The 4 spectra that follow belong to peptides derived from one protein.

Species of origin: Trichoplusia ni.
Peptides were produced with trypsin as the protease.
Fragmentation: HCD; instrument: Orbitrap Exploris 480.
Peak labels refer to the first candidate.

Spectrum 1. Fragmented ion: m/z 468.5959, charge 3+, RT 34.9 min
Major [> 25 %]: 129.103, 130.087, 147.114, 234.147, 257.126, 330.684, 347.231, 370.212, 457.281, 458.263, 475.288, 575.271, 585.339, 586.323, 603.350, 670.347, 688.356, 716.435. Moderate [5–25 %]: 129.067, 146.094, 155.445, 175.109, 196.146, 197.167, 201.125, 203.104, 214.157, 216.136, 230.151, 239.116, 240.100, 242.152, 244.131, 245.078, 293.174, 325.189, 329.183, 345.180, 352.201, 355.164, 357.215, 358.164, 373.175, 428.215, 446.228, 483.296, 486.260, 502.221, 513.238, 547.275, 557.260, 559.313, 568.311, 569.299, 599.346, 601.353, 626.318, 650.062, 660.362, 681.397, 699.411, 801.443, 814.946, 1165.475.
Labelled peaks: 234.147 -> y2 | 586.323 -> y5-NH3 | 129.103 -> y1-H2O | 688.356 -> b6 | 603.350 -> y5 | 575.271 -> b5 | 716.435 -> y6 | 130.087 -> y1-NH3 | 458.263 -> y4-NH3 | 347.231 -> y3 | 670.347 -> b6-H2O | 475.288 -> y4 | 147.114 -> y1 | 585.339 -> y5-H2O | 457.281 -> y4-H2O | 257.126 -> int(QQ) | 370.212 -> int(LQQ) | 486.260 -> int(KDEL) | 216.136 -> y2-H2O | 242.152 -> int(LQ) | 446.228 -> b4 | 244.131 -> int(KD) | 203.104 -> b2 | 358.164 -> int(DEL) | 175.109 -> a2 | 801.443 -> b7 | 557.260 -> b5-H2O | 355.164 -> int(KDE-H2O) | 373.175 -> int(KDE) | 660.362 -> a6 | 214.157 -> int(LQ-CO) | 699.411 -> y6-NH3 | 245.078 -> int(DE) | 230.151 -> int(TK) | 293.174 -> y5-H2O^2+ | 547.275 -> a5 | 428.215 -> b4-H2O | 601.353 -> y10^2+ | 483.296 -> int(LLQQ) | 345.180 -> int(TKD) | 329.183 -> int(QIS) | 201.125 -> int(IS)
Peptide: TTKDELLQQISK (0.99)

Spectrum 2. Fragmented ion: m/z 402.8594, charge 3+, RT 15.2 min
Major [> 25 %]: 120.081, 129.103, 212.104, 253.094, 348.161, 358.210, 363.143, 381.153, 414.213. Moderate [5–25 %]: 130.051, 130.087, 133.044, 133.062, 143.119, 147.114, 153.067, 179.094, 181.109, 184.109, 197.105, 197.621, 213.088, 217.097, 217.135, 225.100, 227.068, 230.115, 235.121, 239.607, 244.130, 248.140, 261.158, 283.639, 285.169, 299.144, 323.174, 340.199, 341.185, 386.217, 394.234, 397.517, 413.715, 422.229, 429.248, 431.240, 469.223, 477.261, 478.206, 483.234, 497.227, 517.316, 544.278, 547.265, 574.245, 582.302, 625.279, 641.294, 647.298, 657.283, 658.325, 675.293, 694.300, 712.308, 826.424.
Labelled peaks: 120.081 -> imm. F | 381.153 -> b3 | 358.210 -> y3 | 363.143 -> b3-H2O | 253.094 -> b2 | 129.103 -> y1-H2O | 212.104 -> int(PN) | 261.158 -> y2 | 582.302 -> y5 | 130.087 -> y1-NH3 | 826.424 -> y7 | 225.100 -> a2 | 147.114 -> y1 | 694.300 -> b6-H2O | 477.261 -> y4-H2O | 341.185 -> y3-NH3 | 712.308 -> b6 | 478.206 -> b4 | 340.199 -> y3-H2O | 244.130 -> y2-NH3 | 184.109 -> int(PN-CO) | 625.279 -> b5 | 248.140 -> y4^2+ | 235.121 -> int(HP) | 239.607 -> b4^2+ | 413.715 -> y7^2+ | 469.223 -> int(PFSH)
Peptide: HDQPFSHPNK (0.99)

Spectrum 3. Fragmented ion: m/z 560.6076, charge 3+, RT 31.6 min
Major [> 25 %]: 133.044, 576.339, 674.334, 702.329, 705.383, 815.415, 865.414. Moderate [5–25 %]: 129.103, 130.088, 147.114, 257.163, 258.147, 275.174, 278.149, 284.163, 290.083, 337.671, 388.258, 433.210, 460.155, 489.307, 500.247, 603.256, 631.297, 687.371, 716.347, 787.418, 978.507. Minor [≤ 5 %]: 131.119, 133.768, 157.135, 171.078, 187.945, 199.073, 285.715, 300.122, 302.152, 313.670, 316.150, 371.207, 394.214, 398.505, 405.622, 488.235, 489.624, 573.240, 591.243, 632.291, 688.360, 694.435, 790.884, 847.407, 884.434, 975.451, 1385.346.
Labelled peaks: 702.329 -> b6 | 815.415 -> b7 | 133.044 -> imm. C(cam) | 865.414 -> y7 | 705.383 -> y6 | 576.339 -> y5 | 674.334 -> a6 | 787.418 -> a7 | 258.147 -> y2-NH3 | 631.297 -> b5 | 388.258 -> y3 | 275.174 -> y2 | 257.163 -> y2-H2O | 129.103 -> y1-H2O | 147.114 -> y1 | 290.083 -> int(C(+57.02)E) | 433.210 -> y7^2+ | 489.307 -> y4 | 130.088 -> y1-NH3 | 978.507 -> y8 | 687.371 -> y6-H2O | 500.247 -> b4 | 847.407 -> y7-H2O | 371.207 -> b3 | 316.150 -> b5^2+ | 790.884 -> y13^2+ | 688.360 -> y6-NH3 | 488.235 -> int(REMA) | 975.451 -> b8
Peptide: VDREMALC(+57.02)ESTLQK (0.99)

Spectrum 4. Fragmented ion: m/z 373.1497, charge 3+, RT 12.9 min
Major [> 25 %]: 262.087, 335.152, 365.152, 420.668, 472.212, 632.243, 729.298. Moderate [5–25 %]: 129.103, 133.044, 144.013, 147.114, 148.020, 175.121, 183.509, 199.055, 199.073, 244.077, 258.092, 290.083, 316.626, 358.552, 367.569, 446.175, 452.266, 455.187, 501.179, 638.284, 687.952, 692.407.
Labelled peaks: 729.298 -> y5 | 365.152 -> y5^2+ | 420.668 -> y6-H2O^2+ | 262.087 -> int(C(+57.02)E-CO) | 472.212 -> y3 | 335.152 -> y2 | 632.243 -> y4 | 133.044 -> imm. C(cam) | 175.121 -> y1 | 316.626 -> y4^2+ | 290.083 -> int(C(+57.02)E) | 258.092 -> int(PC(+57.02)) | 501.179 -> y7-NH3^2+ | 455.187 -> y3-NH3
Peptide: VC(+57.02)EPC(+57.02)HC(+57.02)R (0.99)

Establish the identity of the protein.
Uncharacterized protein LOC113495989 isoform X1 (LOC113495989, A0A7E5VRB3).